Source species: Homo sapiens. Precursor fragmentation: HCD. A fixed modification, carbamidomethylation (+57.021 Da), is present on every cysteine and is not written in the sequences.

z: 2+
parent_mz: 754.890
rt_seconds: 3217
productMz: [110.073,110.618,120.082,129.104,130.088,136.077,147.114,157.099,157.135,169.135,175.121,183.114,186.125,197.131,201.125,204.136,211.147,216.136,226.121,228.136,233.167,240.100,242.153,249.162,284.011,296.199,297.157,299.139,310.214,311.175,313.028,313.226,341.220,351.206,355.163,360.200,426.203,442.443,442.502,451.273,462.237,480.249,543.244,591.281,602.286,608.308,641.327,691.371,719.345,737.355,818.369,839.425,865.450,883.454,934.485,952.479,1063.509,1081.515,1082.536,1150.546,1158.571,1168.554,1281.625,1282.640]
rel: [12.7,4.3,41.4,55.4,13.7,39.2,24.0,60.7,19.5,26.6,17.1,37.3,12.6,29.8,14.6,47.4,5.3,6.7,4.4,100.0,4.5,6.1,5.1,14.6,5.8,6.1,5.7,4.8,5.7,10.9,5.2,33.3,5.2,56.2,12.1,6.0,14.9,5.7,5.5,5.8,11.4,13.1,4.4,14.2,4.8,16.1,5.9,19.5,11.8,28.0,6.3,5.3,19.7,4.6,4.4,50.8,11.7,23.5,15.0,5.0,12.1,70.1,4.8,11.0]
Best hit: VGALSESKEQEFGK
Assignment confidence: near certain, 99%
Modifications: none
Protein match: Protein MEMO1 (MEMO1, Q9Y316)
Position in protein: 158-171
Taxon: Homo sapiens
Residues the ladder does not order: V1-G2
Assignments: y1 +K (147.114), y2 +G (204.136), y3 +F (351.206), y4 +E (480.249), y5 +Q (608.308), y6 +E (737.355), y7 +K (865.450), y8 +S (952.479), y9 +E (1081.515), y10 +S (1168.554), y11^2+ +L (641.327), b2 +VG (157.099), b3 +A (228.136), b4 +L (341.220), b11 (1158.571), y1-NH3 (130.088), y2-H2O (186.125), y4-H2O (462.237), y5-NH3 (591.281), y6-H2O (719.345), y9-H2O (1063.509), y10-H2O (1150.546), b9-H2O (883.454), a2 (129.104), a4 (313.226), int LS-H2O (183.114), int LS (201.125), int SK (216.136), int GAL (242.153), F immonium (120.082)